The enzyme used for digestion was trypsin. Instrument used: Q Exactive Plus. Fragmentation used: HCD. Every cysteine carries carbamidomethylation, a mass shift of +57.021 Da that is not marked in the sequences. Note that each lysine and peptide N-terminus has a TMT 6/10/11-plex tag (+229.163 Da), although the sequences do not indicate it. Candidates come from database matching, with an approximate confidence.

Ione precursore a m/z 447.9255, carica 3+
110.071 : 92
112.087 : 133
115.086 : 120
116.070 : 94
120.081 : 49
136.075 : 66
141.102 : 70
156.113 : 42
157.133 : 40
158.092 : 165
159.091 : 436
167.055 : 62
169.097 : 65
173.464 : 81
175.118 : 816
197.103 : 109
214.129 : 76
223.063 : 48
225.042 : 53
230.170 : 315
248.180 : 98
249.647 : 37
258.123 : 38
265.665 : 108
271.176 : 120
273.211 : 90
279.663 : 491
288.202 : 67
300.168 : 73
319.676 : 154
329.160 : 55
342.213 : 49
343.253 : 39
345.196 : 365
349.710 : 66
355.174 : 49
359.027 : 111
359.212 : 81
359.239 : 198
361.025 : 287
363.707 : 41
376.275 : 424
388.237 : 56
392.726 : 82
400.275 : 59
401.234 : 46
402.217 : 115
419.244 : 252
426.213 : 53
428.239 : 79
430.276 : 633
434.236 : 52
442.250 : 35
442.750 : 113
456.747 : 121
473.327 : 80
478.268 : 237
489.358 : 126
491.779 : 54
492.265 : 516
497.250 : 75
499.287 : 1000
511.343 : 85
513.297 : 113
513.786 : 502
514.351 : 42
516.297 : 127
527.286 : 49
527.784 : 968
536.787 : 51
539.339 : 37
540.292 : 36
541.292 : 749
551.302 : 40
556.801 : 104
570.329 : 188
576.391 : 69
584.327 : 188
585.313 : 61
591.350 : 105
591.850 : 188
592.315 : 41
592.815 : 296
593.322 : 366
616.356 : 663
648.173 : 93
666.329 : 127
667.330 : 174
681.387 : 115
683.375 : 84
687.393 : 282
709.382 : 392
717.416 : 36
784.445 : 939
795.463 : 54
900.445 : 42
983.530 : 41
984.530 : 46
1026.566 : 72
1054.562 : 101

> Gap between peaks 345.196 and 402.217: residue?
The residue mass of glycine (G) is 57.021, which matches the gap of 57.021.

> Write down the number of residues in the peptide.
Peptide length = 10 residues.

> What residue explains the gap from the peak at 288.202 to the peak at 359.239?
The gap comes to 71.037. The residue that fits is alanine (A), residue mass 71.037.

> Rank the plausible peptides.
DGRPAWAAIR
Assignment confidence: 0.99

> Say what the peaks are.
imm. R-NH3 112.087, PA-CO internal 141.102, y1-NH3 158.092, imm. W 159.091, PA internal 169.097, y1 175.118, GR internal 214.129, tag ion 230.170, AW internal 258.123, y2-NH3 271.176, b3^2 279.663, y2 288.202, y5-NH3^2 300.168, b4-NH3^2 319.676, AWA internal 329.160, y3-NH3 342.213, b1 345.196, PAW internal 355.174, y3 359.239, b5^2 363.707, y7^2 392.726, b2 402.217, PAWA internal 426.213, y4 430.276, precursor-NH3^3 442.250, b6^2 456.747, b7^2 492.265, PAWAA internal 497.250, y9^2 499.287, b8^2 527.784, b3-NH3 541.292, b9^2 584.327, y5 616.356, y6 687.393, b5-NH3 709.382, y7 784.445, b7 983.530, b7 13C 984.530, a8 1026.566, b8 1054.562